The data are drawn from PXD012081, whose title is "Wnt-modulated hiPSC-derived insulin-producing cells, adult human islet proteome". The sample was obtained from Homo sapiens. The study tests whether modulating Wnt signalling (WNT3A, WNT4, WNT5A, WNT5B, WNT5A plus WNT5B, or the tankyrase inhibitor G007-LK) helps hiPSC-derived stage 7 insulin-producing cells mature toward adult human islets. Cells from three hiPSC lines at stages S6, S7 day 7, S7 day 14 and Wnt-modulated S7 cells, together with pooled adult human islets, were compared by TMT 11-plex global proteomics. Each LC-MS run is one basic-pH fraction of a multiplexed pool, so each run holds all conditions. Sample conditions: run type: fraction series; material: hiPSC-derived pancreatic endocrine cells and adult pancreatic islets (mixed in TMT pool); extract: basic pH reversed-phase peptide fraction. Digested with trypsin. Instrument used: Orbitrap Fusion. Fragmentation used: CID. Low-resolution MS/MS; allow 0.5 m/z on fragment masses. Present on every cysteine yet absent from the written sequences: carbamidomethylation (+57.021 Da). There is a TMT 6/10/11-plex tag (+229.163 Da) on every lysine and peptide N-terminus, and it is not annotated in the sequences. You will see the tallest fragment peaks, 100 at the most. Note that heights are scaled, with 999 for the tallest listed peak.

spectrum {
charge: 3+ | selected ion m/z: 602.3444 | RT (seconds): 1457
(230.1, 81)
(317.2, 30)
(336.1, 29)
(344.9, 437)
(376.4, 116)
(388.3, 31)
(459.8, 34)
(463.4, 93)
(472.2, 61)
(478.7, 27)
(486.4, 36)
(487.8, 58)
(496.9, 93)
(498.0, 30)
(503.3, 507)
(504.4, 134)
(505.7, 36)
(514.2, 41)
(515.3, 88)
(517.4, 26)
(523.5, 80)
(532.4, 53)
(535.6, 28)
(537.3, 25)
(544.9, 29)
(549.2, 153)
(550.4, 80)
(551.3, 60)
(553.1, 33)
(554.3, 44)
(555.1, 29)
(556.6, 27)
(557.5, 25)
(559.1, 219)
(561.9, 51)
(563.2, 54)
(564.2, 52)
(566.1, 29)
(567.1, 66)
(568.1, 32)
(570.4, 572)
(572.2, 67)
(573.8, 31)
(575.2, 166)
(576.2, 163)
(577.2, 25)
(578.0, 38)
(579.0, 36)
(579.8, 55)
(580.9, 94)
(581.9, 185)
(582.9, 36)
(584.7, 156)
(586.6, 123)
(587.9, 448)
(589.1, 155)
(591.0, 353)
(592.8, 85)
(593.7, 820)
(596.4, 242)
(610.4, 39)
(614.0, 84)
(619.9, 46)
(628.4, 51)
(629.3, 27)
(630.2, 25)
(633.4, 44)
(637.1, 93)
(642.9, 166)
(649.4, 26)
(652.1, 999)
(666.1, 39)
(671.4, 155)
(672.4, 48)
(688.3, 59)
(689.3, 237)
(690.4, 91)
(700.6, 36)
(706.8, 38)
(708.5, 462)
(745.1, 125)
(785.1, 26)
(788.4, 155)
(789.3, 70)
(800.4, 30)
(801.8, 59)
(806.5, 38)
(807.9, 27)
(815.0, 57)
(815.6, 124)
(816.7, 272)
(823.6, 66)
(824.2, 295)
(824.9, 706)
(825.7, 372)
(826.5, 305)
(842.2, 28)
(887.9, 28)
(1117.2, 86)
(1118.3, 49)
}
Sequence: SADVSPTTEGVKR
Confidence: very high, 99%
PTMs: only the fixed ones
Chemical formula: C71[13C]8H135N19[15N]2O26
Calculated monoisotopic mass: 1804.0096 Da
Intensity explained: 31%
Bond coverage: 8 of 12
Protein: Tripartite motif-containing protein 2 (TRIM2, Q9C040)
Residues: 424-436
Observed mass: 1804.011 Da
Peak assignments: 532.4 = y2 | 344.9 = y4++ | 459.8 = y6++ | 652.1 = y10++ | 745.1 = y12++ | 317.2 = b1 | 388.3 = b2 | 503.3 = b3 | 689.3 = b5 | 587.9 = b10++ | 515.3 = y2-NH3 | 642.9 = y10-H2O++ | 559.1 = y8++ or b9++ | 671.4 = b5-H2O or y4-NH3 | 596.4 = parent-H2O+++ | 504.4 = b3 isotope | 690.4 = b5 isotope